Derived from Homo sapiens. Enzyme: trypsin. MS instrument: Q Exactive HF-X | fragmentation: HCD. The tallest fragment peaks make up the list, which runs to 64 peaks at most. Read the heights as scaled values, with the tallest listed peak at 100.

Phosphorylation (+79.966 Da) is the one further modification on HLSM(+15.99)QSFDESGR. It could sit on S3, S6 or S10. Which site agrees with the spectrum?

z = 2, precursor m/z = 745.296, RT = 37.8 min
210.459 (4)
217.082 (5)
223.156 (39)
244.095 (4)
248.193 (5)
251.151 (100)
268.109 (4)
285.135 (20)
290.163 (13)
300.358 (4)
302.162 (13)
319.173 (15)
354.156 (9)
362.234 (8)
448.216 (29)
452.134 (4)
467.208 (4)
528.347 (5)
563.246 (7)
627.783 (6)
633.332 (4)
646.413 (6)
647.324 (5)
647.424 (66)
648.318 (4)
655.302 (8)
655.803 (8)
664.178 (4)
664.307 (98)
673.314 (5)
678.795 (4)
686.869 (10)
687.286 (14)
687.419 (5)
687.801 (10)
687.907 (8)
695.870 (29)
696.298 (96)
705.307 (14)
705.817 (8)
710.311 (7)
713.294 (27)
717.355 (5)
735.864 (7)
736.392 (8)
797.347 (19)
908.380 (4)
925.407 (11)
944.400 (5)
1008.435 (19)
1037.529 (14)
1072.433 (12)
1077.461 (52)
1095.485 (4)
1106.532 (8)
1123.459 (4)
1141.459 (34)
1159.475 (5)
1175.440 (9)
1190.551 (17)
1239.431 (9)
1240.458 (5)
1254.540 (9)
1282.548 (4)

The ion evidence from y7 at 797.347, y8 at 925.407 and y9 at 1072.433 matches a modified S3 and not a modification on S6. Evidence: y3 at 319.173, y4 at 448.216 and y7 at 797.347. Fits S3. Does not fit S10. HLS(+79.97)M(+15.99)QSFDESGR, with S3 as the site.

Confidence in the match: secure
Peaks accounted for:
| m/z | ion |
|---|---|
| 319.173 | y3 +SGR |
| 448.216 | y4 +E |
| 563.246 | y5 +D |
| 710.311 | y6 +F |
| 797.347 | y7 +S |
| 925.407 | y8 +Q |
| 1072.433 | y9 +M(+15.99) |
| 1239.431 | y10 +S(+79.97) |
| 251.151 | b2 +HL |
| 908.380 | y8-NH3 |
| 1008.435 | y9-CH4SO |
| 1141.459 | y10-H3PO4 |
| 1175.440 | y10-CH4SO |
| 1254.540 | y11-H3PO4 |
| 627.783 | y11-H3PO4++ |
| 467.208 | b4-H3PO4 |
| 944.400 | b8-H3PO4 |
| 1240.458 | b10-H2O |
| 223.156 | a2 |
| 696.298 | prec-H3PO4++ |
| 713.294 | prec-CH4SO++ |
| 217.082 | int ES |